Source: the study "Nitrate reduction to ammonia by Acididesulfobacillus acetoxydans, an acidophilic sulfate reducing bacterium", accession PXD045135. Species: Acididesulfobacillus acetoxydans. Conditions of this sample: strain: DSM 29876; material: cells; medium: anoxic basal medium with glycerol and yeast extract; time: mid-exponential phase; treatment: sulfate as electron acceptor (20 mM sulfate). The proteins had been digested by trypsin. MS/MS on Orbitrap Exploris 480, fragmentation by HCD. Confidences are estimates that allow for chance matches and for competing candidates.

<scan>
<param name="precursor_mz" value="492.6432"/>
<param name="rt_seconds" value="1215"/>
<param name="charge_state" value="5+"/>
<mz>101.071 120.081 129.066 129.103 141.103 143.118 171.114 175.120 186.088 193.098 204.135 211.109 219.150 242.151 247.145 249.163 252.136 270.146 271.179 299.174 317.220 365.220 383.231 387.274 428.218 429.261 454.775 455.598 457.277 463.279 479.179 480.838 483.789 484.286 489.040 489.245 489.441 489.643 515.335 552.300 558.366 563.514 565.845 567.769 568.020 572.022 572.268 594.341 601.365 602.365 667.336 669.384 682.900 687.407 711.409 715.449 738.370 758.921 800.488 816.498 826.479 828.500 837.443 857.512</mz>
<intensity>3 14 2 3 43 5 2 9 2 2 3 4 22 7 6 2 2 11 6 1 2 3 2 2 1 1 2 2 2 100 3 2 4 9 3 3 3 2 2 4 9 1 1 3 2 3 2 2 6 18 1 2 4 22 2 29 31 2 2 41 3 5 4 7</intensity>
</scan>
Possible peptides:
#1 QPYLSYVDNELSTGQPDYELK	0.60
#2 something else	0.40
Neutral mass: 2458.180 Da
Assignments:
- 101.07: a1
- 129.10: y1-H2O
- 489.04: precursor-H2O^5
- 489.25: precursor-H2O^5 isotope
- 489.44: precursor-H2O^5 2nd isotope
- 489.64: precursor-H2O^5 3rd isotope
- 552.30: y4
- 572.27: b5-NH3
- 667.34: y5